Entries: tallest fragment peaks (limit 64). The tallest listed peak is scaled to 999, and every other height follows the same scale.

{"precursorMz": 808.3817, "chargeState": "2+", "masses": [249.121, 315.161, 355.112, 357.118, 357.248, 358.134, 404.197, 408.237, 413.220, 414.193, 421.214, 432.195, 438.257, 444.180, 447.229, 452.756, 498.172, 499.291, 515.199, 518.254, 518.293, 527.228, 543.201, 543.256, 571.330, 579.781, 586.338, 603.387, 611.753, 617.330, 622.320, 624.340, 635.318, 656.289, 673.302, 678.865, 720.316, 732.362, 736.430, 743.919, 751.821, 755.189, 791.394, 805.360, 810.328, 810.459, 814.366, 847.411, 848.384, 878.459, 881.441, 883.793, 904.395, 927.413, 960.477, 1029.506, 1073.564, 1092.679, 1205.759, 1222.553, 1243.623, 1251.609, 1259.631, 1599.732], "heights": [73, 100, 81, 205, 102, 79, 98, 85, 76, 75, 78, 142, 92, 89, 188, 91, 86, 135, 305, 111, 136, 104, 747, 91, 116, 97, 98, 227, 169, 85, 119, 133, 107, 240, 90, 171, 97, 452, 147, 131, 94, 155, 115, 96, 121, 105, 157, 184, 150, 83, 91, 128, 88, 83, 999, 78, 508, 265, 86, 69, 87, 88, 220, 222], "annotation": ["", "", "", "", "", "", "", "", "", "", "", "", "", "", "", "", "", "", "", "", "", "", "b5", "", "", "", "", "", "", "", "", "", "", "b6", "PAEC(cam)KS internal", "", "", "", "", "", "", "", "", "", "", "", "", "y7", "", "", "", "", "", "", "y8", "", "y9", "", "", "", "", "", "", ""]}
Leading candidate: THGC(cam)SILPAEC(cam)KSR 60%; something unlisted 40%
Observed mass: 1614.749 Da

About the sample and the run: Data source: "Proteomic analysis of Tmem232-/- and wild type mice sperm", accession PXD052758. Sample from Mus musculus. Conditions of this sample: material: sperm from caudal epididymis; time: 8 weeks old; multiplexed genotypes: Tmem232 knockout and wild type. Peptides were generated by digestion with trypsin. Measured on timsTOF Pro. Fragment m/z values are singly charged equivalents where a charge could be assigned, and as recorded otherwise.